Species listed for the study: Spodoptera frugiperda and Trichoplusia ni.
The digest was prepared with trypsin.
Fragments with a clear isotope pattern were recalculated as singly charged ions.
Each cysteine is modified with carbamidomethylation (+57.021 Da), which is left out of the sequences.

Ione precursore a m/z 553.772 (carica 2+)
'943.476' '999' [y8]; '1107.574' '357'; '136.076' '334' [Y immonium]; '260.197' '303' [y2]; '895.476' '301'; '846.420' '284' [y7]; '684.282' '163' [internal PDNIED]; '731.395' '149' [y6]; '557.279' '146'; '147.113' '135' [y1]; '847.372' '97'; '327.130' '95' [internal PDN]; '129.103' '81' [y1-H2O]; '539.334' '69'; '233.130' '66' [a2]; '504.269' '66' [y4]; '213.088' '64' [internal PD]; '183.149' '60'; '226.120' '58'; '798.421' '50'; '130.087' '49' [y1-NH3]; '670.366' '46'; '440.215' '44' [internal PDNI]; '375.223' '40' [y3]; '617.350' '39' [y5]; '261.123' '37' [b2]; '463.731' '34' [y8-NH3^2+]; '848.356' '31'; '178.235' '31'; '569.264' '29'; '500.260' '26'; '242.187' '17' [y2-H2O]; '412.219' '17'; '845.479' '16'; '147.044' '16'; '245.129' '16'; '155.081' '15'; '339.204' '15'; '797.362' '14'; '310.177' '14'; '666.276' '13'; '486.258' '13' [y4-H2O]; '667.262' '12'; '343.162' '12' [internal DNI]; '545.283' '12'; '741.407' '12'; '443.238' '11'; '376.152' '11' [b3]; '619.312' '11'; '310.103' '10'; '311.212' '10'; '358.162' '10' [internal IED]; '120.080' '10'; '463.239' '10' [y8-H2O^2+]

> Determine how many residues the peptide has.
Number of residues: 9.

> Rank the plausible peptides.
- YPDNIEDLK, probability 0.99